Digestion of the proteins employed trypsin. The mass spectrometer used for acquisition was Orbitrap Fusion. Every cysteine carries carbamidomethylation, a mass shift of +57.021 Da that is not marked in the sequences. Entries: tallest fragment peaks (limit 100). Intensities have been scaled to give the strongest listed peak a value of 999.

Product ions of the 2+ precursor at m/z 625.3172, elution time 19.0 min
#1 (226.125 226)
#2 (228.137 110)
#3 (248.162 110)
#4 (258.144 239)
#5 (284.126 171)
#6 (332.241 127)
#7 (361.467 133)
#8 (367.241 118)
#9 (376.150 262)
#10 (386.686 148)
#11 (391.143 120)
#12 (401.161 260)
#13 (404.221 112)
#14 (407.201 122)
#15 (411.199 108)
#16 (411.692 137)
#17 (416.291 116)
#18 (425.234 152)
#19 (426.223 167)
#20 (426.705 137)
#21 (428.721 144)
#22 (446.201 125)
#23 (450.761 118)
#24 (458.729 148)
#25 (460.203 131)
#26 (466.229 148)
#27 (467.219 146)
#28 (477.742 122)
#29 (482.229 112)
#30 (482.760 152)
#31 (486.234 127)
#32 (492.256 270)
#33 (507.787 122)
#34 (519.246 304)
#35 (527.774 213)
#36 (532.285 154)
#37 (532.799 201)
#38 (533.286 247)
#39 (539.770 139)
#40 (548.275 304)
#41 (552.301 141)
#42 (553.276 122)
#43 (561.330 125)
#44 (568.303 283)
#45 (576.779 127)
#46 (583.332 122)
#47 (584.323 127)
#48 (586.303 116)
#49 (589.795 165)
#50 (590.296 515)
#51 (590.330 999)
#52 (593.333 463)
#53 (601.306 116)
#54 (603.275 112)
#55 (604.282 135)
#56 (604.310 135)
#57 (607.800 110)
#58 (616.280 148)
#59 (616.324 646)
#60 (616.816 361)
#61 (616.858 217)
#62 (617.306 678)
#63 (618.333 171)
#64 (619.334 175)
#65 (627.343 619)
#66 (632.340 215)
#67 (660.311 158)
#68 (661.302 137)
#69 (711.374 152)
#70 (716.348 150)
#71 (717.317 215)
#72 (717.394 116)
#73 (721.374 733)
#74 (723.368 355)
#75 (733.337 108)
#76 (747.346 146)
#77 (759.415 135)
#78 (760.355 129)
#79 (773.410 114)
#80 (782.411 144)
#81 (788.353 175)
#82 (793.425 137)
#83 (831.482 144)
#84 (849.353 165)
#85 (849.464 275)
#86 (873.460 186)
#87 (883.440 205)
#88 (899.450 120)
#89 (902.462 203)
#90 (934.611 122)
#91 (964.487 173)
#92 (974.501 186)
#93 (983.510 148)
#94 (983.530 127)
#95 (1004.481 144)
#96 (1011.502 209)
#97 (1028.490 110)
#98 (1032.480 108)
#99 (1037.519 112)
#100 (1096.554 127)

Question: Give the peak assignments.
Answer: 258.144 -> a3; 391.143 -> internal-MGMA; 401.161 -> b4; 425.234 -> y8++; 460.203 -> b9++; 482.760 -> y9++; 532.285 -> y10++; 589.795 -> y11++; 590.330 -> y6; 616.816 -> precursor-NH3++; 660.311 -> b6; 717.317 -> b7; 721.374 -> y7; 849.464 -> y8; 964.487 -> y9; 1004.481 -> a10; 1032.480 -> b10

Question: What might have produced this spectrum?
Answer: ADVDKMGMALAK (prob. 99%)

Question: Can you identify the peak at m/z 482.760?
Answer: m/z: 482.760 | Ion: y9++ | Description: the last 9 residues (DKMGMALAK), charge 2+

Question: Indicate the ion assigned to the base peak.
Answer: The peak at m/z 590.330 comes from y6, that is, the last 6 residues (GMALAK), charge 1+.